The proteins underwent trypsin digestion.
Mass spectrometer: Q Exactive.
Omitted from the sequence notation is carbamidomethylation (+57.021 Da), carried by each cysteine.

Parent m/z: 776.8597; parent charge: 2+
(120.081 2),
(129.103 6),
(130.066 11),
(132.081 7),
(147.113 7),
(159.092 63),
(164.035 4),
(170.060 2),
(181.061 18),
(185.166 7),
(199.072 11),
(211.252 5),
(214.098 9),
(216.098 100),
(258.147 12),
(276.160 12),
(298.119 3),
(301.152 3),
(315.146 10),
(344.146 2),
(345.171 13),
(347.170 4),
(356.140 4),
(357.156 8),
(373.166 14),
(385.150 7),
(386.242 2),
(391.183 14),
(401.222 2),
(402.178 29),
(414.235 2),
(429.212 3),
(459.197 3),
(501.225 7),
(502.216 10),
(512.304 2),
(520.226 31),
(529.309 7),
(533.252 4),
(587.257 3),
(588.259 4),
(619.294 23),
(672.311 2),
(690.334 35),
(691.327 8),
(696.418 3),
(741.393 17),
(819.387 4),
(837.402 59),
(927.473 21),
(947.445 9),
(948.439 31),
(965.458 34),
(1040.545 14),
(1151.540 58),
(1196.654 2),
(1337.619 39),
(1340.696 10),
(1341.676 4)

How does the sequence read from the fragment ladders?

With a charge of 2+, the precursor at m/z 776.8597 amounts to 1551.705 Da as a neutral molecule.

For the y series, read from the C-terminus and start from water plus a proton (19.018):
y1 147.113: +128.095 = K
y2 276.160: +129.047 = E
y3 391.183: +115.023 = D
y4 520.226: +129.043 = E
y5 619.294: +99.068 = V
y6 690.334: +71.040 = A
y7 837.402: +147.068 = F
y8 965.458: +128.056 = Q
y9 1151.540: +186.082 = W
y10 1337.619: +186.079 = W
Last y ion to whole peptide (MH+): 215.09 = maybe N + T, or Q + S; order not shown

b ladder, starting at 1.007 for a proton, read from the N-terminus:
b2 216.098: +215.091 = maybe N + T, or Q + S; order not shown
b3 402.178: +186.080 = W
b4 588.259: +186.081 = W

Together the steps give (215.091 Da)WWQFAVEDEK, with each open stretch written as its mass.

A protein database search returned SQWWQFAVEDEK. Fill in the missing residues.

- SQ: calculated 215.091, observed 215.091
Calculated mass 1551.699 Da; observed 1551.705 Da.

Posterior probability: 99%
Marked peaks:
ion	m/z
y1	147.113
y2	276.160
y3	391.183
y4	520.226
y5	619.294
y6	690.334
y7	837.402
y8	965.458
y9	1151.540
y10	1337.619
b2	216.098
b3	402.178
b4	588.259
y1-H2O	129.103
y2-H2O	258.147
y4-H2O	502.216
y7-H2O	819.387
y8-H2O	947.445
y8-NH3	948.439
b2-NH3	199.072
b3-NH3	385.150
internal QW	315.146
internal VED	344.146
internal WW-CO	345.171
internal QFA	347.170
internal WW	373.166
internal QWW	501.225
internal WQFA	533.252
F immonium	120.081
W immonium	159.092
Apparently also in the isolation window: LVGSGVIWPDLGSPR (2+, m/z 776.93): b5 414.235, y5 529.309, y7 741.393, y8 927.473, y13 1340.696